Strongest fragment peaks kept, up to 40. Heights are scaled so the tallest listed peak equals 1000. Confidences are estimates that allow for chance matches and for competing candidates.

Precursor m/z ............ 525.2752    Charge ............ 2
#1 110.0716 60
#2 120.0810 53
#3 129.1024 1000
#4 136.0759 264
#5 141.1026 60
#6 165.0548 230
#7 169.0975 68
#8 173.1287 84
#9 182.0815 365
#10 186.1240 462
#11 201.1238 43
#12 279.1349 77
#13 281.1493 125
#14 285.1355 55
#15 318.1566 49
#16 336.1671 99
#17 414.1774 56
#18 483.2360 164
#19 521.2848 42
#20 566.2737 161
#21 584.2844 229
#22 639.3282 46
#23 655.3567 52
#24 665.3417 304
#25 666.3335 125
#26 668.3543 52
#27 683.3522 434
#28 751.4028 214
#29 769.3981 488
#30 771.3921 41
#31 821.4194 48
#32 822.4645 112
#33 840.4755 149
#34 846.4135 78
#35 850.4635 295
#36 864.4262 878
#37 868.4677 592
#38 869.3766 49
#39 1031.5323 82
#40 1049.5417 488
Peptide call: GKPTHFTVY
How sure: 99%
PTMs: none
Elemental formula: C50H72N12O13
Calculated mass: 1048.5342 Da
Precursor mass error: +1.6 ppm
Explained intensity: 69%
Backbone bonds with an ion: 6 of 8
From protein: Filamin-B (FLNB, O75369)
Order taken from the database: G1-K2, P3-T4
Peak assignments: 182.0815 -> y_1; 281.1493 -> y_2; 666.3335 -> y_5; 864.4262 -> y_7; 186.1240 -> b_2; 521.2848 -> b_5; 668.3543 -> b_6; 769.3981 -> b_7; 868.4677 -> b_8; 846.4135 -> y_7-H2O; 169.0975 -> b_2-NH3; 850.4635 -> b_8-H2O; 840.4755 -> a_8; 1049.5417 -> precursor; 173.1287 -> internal-TV-CO; 201.1238 -> internal-TV; 285.1355 -> internal-HF; 318.1566 -> internal-PTH-H2O; 336.1671 -> internal-PTH; 483.2360 -> internal-PTHF; 584.2844 -> internal-PTHFT; 683.3522 -> internal-PTHFTV; 110.0716 -> imm. H; 120.0810 -> imm. F; 136.0759 -> imm. Y

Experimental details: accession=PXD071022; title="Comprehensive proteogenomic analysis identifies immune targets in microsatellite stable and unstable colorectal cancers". Sample: Homo sapiens. Digestion: none; peptides measured without protease treatment. Instrument of acquisition: Orbitrap Ascend.